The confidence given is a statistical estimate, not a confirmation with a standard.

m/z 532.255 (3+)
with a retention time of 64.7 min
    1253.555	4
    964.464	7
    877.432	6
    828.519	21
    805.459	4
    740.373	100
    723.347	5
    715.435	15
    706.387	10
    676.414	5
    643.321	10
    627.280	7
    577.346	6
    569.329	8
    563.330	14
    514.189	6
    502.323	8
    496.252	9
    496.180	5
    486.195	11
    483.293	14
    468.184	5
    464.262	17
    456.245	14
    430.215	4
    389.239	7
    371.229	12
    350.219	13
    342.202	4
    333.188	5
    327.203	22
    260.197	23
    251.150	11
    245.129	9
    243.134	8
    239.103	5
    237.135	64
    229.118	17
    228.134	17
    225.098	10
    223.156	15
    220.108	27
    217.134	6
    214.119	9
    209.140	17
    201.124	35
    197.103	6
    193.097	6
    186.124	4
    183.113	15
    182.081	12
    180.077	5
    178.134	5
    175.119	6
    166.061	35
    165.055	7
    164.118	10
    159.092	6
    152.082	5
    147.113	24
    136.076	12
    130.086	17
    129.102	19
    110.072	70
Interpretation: LDISSDSHPFYTGR, firm
Mods: none | Formula: C70H103N19O24 | Monoisotopic mass: 1593.7423 Da | Explained intensity: 33% | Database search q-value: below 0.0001 | Protein's organism: Staphylococcus aureus | Measured neutral mass: 1593.743 Da | Order not shown by the fragments: L1-D2, S4-D6, T12-G13
What each peak is:
y6	740.373
imm(H)	110.072
a2	201.124
b2	229.118
imm(Y)	136.076
y5	643.321
y4	496.252
y8	964.464
y11(2+)	627.280
y1	175.119
y7	877.432
y3	333.188
y6-NH3	723.347
y11	1253.555
b3	342.202
y7-H2O(2+)	430.215
Looks chimeric with: VHINVIEIK/2 at m/z 532.83, with y1 147.113, b2 237.135, y2 260.197, b3 350.219, y3 389.239, b4 464.262, y4 502.323, b5 563.330, b6 676.414, y6 715.435, b7 805.459, y7 828.519

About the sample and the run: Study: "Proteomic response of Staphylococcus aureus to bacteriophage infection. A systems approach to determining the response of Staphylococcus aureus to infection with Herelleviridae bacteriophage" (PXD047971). Sample from Staphylococcus aureus. Recorded for this sample: strain: SA191REV (sequence type 239); material: cells; medium: LB. Protein digestion was performed with trypsin. The instrument in this experiment was Q Exactive HF.